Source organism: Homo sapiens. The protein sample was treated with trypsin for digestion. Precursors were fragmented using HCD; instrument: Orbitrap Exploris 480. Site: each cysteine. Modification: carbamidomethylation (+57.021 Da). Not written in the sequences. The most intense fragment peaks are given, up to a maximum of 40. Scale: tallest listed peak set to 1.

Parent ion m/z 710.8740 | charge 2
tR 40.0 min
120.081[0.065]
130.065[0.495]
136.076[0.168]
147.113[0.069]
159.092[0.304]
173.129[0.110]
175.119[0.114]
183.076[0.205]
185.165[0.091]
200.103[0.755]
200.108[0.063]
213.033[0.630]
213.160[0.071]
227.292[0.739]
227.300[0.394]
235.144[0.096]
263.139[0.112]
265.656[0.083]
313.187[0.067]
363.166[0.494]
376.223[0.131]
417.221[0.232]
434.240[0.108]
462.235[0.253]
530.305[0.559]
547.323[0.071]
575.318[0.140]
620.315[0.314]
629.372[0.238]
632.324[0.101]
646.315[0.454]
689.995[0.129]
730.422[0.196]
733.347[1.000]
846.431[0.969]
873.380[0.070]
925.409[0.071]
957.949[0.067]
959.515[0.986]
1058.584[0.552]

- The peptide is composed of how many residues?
  Its length is 13 residues.

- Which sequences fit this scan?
  - AQYVLISPEASSR, firm

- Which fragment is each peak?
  {"y1": 175.119, "y6": 646.315, "y7": 733.347, "y8": 846.431, "y9": 959.515, "y10": 1058.584, "b2": 200.103, "b3": 363.166, "b4": 462.235, "b5": 575.318, "b2-NH3": 183.076, "a4": 434.240, "a5": 547.323, "int VL-CO": 185.165, "int VL": 213.160, "int YV-CO": 235.144, "int YV": 263.139, "int YVL": 376.223, "Y immonium": 136.076}

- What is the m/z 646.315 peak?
  The peak at m/z 646.315 is the ion y6, which here means the last 6 residues (PEASSR), charge 1+.

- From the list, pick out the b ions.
  b2, b3, b4 and b5.